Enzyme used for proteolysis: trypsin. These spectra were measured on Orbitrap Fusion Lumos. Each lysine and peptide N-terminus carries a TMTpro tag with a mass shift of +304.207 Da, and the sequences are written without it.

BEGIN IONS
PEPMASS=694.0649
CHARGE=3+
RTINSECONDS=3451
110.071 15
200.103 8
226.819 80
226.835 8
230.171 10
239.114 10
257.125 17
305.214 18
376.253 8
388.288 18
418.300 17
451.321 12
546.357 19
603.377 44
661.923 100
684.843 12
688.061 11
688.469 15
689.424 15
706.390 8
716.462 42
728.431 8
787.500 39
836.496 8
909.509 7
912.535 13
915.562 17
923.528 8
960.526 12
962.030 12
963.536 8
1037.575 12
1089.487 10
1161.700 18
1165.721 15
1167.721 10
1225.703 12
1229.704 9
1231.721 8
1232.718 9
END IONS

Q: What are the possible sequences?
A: {"LQGIAQQNSFKHT": 0.99}

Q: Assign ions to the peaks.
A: 257.125 y_2; 689.424 y_3; 836.496 y_4; 923.528 y_5; 1037.575 y_6; 418.300 b_1; 546.357 b_2; 603.377 b_3; 716.462 b_4; 787.500 b_5; 915.562 b_6; 912.535 b_11 2+; 239.114 y_2-H2O; 688.469 a_4; 688.061 precursor-H2O 3+; 110.071 imm(H); 305.214 intact tag

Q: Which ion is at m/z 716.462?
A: The ion b_4 gives the peak at m/z 716.462; it corresponds to the first 4 residues (LQGI), charge 1+.